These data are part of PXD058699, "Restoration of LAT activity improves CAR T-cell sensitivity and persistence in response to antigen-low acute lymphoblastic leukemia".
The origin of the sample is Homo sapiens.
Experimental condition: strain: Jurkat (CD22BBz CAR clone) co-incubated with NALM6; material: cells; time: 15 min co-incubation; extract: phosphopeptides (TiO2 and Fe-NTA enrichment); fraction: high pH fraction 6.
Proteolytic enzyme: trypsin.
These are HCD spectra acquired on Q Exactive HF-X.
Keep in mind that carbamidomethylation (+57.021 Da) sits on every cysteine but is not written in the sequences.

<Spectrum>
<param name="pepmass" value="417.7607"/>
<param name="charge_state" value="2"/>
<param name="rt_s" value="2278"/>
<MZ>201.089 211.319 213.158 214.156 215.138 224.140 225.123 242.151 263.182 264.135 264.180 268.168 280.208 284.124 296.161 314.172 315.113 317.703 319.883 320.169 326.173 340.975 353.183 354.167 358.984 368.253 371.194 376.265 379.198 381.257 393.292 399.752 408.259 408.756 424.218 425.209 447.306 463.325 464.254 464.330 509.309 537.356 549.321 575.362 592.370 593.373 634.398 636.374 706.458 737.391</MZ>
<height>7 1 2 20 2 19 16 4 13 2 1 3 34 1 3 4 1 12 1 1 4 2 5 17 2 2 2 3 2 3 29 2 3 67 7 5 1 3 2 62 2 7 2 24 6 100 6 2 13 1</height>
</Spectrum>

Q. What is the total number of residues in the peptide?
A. 7 residues long.

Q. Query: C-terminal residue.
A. Arginine, written R.

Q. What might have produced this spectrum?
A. QLEAIVR[+6.0201]
Match confidence: 99%
Competing matches: n/a

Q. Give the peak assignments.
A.
280.21	y2
393.29	y3
464.33	y4
593.37	y5
706.46	y6
242.15	b2
371.19	b3
263.18	y2-NH3
376.27	y3-NH3
447.31	y4-NH3
575.36	y5-H2O
224.14	b2-H2O
225.12	b2-NH3
353.18	b3-H2O
354.17	b3-NH3
424.22	b4-H2O
636.37	b6-H2O
214.16	a2
408.76	parent-H2O²⁺
201.09	EA internal
213.16	IV internal
296.16	LEA-H2O internal
314.17	LEA internal